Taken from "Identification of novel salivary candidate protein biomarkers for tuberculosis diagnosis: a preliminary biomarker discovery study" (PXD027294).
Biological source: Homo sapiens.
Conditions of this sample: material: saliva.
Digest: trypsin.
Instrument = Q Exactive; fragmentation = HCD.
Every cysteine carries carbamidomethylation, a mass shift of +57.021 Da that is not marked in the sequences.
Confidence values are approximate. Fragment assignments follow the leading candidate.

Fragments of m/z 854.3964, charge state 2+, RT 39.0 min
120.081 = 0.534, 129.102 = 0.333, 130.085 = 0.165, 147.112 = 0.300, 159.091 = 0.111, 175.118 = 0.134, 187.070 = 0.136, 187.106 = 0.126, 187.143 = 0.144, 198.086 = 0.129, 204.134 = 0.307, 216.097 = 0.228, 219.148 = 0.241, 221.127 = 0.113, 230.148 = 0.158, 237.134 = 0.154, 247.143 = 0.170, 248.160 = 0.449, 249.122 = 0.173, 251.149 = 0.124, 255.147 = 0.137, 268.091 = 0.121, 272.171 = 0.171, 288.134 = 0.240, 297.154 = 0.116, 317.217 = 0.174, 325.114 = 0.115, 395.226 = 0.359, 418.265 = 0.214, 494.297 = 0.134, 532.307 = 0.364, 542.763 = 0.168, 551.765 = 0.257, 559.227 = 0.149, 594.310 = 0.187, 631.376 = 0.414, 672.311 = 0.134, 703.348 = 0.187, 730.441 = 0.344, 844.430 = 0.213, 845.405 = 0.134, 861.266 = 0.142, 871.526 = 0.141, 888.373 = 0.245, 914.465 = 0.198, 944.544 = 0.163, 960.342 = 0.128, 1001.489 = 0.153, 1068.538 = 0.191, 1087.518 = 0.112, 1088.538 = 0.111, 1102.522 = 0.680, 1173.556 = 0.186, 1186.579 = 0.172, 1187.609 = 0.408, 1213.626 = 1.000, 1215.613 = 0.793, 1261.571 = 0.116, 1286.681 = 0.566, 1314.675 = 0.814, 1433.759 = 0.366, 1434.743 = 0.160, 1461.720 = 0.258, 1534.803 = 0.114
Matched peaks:
- y1, 147.112
- y2, 204.134
- y3, 317.217
- y4, 418.265
- y5, 532.307
- y6, 631.376
- y7, 730.441
- y9, 944.544
- b2, 216.097
- y1-H2O, 129.102
- y1-NH3, 130.085
- y2-NH3, 187.106
- b2-H2O, 198.086
- b8-H2O, 861.266
- b9-H2O, 960.342
Best hit: QSSGEN(+0.98)CDVVVNTLGK (high, 95%)
PTMs: deamidation on N6
Formula: C68H114N20O29S
Theoretical neutral mass: 1706.7781 Da
Share of listed intensity explained: 22%
Cleavages seen: 9 of 15
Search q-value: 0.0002
Protein's organism: Homo sapiens
Stretches of unproven order: Q1-S2, S3-C7, D8-V9